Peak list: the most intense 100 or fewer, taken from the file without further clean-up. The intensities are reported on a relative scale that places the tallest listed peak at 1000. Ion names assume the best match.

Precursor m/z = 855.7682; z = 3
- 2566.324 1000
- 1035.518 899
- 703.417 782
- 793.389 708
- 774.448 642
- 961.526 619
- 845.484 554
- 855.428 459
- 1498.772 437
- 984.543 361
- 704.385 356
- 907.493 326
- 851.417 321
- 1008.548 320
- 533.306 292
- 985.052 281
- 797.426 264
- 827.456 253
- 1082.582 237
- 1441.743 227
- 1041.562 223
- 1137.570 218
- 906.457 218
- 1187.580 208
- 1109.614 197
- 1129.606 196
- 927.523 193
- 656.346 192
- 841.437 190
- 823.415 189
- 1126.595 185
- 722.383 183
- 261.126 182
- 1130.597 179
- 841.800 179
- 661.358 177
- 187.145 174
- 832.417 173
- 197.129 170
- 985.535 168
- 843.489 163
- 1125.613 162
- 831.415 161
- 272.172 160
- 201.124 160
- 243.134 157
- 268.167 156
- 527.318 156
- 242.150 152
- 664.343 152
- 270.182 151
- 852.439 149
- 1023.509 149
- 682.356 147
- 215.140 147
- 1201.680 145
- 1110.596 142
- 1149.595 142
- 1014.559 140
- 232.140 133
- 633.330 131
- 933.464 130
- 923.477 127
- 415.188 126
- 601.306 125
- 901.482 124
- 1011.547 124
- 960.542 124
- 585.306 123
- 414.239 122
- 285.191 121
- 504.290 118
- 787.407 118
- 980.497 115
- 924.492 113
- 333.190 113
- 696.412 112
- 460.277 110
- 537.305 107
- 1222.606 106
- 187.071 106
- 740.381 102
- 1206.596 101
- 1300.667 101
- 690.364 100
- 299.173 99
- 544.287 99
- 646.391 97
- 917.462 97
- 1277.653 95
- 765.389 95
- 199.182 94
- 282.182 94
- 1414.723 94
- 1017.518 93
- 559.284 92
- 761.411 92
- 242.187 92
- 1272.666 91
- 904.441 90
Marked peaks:
- 187.145: a2
- 197.129: b2-H2O
- 215.140: b2
- 232.140: y2
- 242.150: AGL internal
- 282.182: LPA internal
- 333.190: y3
- 414.239: y9-H2O 2+
- 533.306: y5
- 601.306: PAITAM[+15.9949] internal
- 646.391: y6
- 703.417: y7
- 774.448: y8
- 797.426: b8-H2O
- 845.484: y9
- 1008.548: y10
- 1011.547: b10
Best hit: TLPAITAM[+15.9949]PVGEAC[+57.0215]EYAAGLSLTGR (confidence 90%)
Precursor mass error: +8.3 ppm
Share of listed intensity explained: 21%
Cleavages seen: 10 of 24
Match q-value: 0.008
From protein: UvrABC system protein A (uvrA, Q9HWG0)
Position in protein: 427-451
Order not shown by the fragments: T1-L2, P3-V10, G11-E15, S21-L22, G24-R25

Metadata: Sample origin: Pseudomonas aeruginosa BWHPSA046. Target proteins of the cyclophostin/cyclipostin analog inhibitor probe CyC32yne were captured from a total lysate of Pseudomonas aeruginosa PAO1 by click-chemistry activity-based protein profiling. Probe-treated lysate was compared with a DMSO control lysate by label-free proteomics. Conditions of this sample: strain: PAO1; material: total cell lysate; extract: streptavidin enrichment of desthiobiotin-clicked proteins. The sample was digested using trypsin. Instrument | Q Exactive Plus. Fragment m/z values are singly charged equivalents where a charge could be assigned, and as recorded otherwise.